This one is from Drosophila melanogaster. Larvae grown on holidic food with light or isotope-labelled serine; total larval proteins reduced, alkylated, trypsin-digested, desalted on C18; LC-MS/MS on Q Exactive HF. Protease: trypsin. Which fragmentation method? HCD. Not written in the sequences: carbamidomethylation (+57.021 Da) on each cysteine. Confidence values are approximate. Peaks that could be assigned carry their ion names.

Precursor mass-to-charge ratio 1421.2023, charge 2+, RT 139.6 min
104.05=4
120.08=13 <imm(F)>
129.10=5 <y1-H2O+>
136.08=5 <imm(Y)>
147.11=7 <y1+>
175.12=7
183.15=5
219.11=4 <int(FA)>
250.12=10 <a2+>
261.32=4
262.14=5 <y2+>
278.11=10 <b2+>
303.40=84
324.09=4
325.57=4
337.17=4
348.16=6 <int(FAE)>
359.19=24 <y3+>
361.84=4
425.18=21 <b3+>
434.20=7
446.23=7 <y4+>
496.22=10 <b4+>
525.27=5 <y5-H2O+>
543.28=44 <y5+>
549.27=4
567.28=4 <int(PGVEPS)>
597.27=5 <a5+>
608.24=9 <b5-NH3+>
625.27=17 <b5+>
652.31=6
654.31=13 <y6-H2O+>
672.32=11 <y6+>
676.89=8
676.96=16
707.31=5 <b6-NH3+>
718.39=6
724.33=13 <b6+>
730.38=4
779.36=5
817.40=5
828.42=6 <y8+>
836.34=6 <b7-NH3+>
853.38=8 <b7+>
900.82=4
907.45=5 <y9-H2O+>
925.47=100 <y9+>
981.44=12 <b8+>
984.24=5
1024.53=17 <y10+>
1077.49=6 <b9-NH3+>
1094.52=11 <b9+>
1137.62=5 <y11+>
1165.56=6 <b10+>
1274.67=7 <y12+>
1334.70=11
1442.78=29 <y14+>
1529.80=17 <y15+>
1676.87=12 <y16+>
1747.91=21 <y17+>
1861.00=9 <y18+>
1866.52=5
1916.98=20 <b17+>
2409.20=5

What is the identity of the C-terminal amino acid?
Lysine, written K.

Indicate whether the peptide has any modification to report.
No reportable modification.

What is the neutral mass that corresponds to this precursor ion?
2840.390 Da, which is the difference m/z − 1.00728 multiplied by 2.

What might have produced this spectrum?
NYFAEVEQIAFSPAHLVPGVEPSPDK (good)